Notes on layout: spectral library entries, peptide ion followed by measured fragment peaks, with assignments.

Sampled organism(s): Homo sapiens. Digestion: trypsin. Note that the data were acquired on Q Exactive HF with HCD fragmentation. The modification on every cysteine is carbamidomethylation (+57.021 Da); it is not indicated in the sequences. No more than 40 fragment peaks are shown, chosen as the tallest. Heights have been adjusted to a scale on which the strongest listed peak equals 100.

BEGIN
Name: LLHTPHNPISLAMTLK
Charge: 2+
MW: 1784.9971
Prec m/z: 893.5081
[1245.701:100]
[779.443:95]
[129.103:35] y1-18
[1321.735:34] y12
[313.188:33]
[364.235:19] b3
[1049.575:17]
[465.283:16] b4
[973.574:14] y9
[239.114:13]
[367.198:13]
[884.505:12] precursor-18^2
[912.518:10]
[836.962:10] y15^2
[147.113:10] y1
[185.092:9]
[187.144:9]
[771.414:9] y14-18^2
[623.354:8]
[647.867:8] b12^2
[799.428:8]
[1099.592:8]
[885.474:8]
[1224.682:7] y11
[879.506:7]
[687.405:7]
[603.342:7] b11-18^2
[1422.793:7] y13
[303.387:7]
[698.384:7]
[1087.625:6] y10
[624.858:6]
[581.299:6]
[763.438:6] y7
[755.406:6] b14-17^2
[766.422:6]
[361.245:6] y3
[216.134:6]
[130.086:5] y1-17
[136.076:5]
END
Reliability: high